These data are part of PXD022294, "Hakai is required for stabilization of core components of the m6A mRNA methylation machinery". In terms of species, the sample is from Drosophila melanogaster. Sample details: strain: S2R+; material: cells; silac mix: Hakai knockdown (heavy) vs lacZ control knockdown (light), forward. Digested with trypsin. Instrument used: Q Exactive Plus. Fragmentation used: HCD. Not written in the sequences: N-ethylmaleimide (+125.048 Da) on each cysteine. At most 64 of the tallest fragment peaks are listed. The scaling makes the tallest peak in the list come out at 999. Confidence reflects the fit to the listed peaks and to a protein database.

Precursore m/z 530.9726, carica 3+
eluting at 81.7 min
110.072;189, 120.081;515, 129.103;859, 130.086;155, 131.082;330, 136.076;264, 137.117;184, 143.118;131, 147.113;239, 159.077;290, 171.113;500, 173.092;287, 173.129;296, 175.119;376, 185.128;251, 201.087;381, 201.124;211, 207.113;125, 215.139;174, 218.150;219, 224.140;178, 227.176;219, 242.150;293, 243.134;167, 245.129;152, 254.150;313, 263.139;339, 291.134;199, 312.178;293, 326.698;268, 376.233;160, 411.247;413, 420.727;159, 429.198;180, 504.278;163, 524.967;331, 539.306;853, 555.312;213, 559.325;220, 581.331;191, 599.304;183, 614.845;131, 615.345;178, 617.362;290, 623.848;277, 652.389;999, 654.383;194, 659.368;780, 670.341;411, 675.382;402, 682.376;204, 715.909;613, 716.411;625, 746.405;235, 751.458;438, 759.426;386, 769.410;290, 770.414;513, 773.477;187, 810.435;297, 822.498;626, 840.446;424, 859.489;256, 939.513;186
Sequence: [Acetyl]-AKVEEAVAVLQVHR, 70%
Observed mass: 1589.896 Da
Peaks accounted for: 175.119 (y1); 312.178 (y2); 411.247 (y3); 539.306 (y4); 652.389 (y5); 326.698 (y5^2+); 751.458 (y6); 376.233 (y6^2+); 822.498 (y7); 675.382 (y12^2+); 242.150 (b2); 171.113 (b3^2+); 599.304 (b5); 670.341 (b6); 769.410 (b7); 840.446 (b8); 420.727 (b8^2+); 939.513 (b9); 224.140 (b2-H2O); 524.967 (p-H2O^3+); 429.198 (internal-VEEA); 110.072 (imm. H)